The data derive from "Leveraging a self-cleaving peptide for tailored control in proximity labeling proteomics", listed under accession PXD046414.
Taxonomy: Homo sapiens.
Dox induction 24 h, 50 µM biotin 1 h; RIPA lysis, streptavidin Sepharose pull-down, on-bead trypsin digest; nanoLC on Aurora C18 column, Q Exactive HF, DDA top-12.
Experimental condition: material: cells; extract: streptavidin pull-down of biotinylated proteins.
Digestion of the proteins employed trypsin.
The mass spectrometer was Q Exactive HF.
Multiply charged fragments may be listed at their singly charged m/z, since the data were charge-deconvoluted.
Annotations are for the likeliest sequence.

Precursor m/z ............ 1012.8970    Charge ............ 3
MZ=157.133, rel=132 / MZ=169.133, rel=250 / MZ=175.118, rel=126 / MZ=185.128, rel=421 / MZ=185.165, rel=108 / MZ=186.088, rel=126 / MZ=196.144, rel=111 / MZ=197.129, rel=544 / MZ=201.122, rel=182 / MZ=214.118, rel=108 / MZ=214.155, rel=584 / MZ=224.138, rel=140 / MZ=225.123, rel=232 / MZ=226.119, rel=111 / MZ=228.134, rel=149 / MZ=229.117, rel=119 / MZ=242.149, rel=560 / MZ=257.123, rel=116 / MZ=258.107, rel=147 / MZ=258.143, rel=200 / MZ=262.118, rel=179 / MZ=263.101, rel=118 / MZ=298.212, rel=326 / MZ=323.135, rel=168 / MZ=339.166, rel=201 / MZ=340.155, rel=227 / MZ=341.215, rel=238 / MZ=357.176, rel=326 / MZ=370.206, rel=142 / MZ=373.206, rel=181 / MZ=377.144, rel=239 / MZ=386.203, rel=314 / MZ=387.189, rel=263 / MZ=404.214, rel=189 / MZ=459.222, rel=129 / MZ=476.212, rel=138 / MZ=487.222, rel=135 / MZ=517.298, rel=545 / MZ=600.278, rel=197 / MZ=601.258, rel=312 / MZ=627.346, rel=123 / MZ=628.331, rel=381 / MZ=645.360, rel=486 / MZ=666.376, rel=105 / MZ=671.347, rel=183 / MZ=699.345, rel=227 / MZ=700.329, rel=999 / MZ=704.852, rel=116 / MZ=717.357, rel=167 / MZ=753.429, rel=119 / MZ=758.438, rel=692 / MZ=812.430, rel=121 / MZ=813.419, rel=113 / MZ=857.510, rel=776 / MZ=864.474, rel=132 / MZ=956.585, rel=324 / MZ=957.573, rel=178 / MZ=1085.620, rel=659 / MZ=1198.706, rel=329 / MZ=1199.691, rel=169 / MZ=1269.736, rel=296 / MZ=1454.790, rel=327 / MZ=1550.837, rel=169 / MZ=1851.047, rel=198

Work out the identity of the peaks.
157.133 internal AL-CO
169.133 internal PV-CO
185.128 internal AL
186.088 internal GQ
197.129 internal PV
201.122 internal SL
214.118 internal NV
214.155 a2
224.138 b2-H2O
225.123 b2-NH3
228.134 internal LN
229.117 internal LD
242.149 b2
257.123 internal GQA
258.107 internal QE
258.143 y2-H2O
262.118 internal FN
263.101 internal DF
339.166 b3-H2O
340.155 b3-NH3
357.176 b3
370.206 internal QLQ
377.144 internal DFN
386.203 y3-H2O
387.189 y3-NH3
404.214 y3
476.212 internal DFNV
487.222 b4-NH3
517.298 y4
600.278 b5-H2O
601.258 b5-NH3
627.346 y5-H2O
628.331 y5-NH3
645.360 y5
699.345 b6-H2O
700.329 b6-NH3
717.357 b6
758.438 y6
812.430 b7-H2O
813.419 b7-NH3
857.510 y7
956.585 y8
1085.620 y9
1198.706 y10
1269.736 y11
1851.047 y17

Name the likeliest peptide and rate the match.
QLDFNVLNNKPVSLGQALEVVIQLQEK
ID confidence: almost certain, 99%